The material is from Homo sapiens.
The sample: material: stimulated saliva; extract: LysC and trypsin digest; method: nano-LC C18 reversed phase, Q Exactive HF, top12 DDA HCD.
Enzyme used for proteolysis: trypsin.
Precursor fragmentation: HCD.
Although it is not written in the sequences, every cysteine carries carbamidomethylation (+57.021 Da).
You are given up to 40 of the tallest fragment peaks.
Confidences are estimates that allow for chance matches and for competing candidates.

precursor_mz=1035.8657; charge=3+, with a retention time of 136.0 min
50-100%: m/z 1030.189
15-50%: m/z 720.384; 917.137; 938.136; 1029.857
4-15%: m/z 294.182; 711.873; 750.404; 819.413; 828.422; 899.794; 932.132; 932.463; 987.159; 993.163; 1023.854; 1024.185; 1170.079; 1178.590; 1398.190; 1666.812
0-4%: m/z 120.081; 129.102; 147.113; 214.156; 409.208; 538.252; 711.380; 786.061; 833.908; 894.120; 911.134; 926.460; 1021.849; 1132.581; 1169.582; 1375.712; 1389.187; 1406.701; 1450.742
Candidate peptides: {"QLDSIVGERGRLDSELRGMQDLVEDFK": "probable, 90%"}
Precursor error: +6.2 ppm; Cleavages seen: 9 of 26; Protein's organism: Homo sapiens; Order not shown by the fragments: Q1-D3, S4-E8, R9-D13, S14-E15, L16-D21, L22-V23
Fragment matches: {"imm. F": 120.08, "y1-H2O": 129.10, "y1": 147.11, "a2": 214.16, "y2": 294.18, "y3": 409.21, "y4": 538.25, "b13-H2O++": 711.38, "b13-NH3++": 711.87, "b13++": 720.38, "y6": 750.40, "b15-H2O++": 819.41, "b15++": 828.42, "y14++": 833.91, "y24+++": 917.14, "precursor-H2O+++": 1029.86, "precursor-NH3+++": 1030.19, "y19++": 1132.58, "b21-H2O++": 1169.58, "b21-NH3++": 1170.08, "b21++": 1178.59, "b25-NH3++": 1398.19, "b25++": 1406.70, "y12": 1450.74, "y14": 1666.81}